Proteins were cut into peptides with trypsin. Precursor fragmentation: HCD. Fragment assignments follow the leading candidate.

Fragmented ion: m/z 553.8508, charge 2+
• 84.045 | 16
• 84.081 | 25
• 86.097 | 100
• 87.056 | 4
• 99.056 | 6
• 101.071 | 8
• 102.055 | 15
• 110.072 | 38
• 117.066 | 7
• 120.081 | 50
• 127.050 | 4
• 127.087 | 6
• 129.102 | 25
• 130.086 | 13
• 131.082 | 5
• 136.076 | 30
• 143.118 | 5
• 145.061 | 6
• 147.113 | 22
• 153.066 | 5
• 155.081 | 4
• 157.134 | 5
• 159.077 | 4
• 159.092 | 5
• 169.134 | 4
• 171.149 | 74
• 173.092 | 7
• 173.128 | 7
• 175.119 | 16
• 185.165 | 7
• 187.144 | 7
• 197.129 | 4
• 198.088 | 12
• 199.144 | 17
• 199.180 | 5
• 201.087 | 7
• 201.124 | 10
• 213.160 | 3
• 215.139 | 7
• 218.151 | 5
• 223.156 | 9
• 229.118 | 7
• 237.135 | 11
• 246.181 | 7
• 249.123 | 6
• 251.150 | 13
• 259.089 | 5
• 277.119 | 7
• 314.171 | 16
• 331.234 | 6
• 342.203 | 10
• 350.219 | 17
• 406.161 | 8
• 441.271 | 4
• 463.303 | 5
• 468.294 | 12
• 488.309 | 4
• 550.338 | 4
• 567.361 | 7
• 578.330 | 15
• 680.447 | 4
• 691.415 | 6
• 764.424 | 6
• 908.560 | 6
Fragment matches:
147.113: y1
218.151: y2
331.234: y3
468.294: y4
567.361: y5
680.447: y6
908.560: y8
199.144: b2
314.171: b3
129.102: y1-H2O
130.086: y1-NH3
201.124: y2-NH3
550.338: y5-NH3
171.149: a2
185.165: int(IV-CO)
213.160: int(IV)
223.156: int(HI-CO)
229.118: int(DL)
237.135: int(VH)
251.150: int(HI)
342.203: int(DLI)
350.219: int(IVH)
441.271: int(VDLI)
463.303: int(LIVH)
84.081: immonium K-NH3
86.097: immonium L/I
110.072: immonium H
Candidate sequences:
- VVDLIVHIAK 99%
Chemical formula: C52H91N13O13 | Calculated mass: 1105.6859 Da | Mass error: +1.0 ppm | Matched intensity: 59% | Precursor neutral mass: 1105.687 Da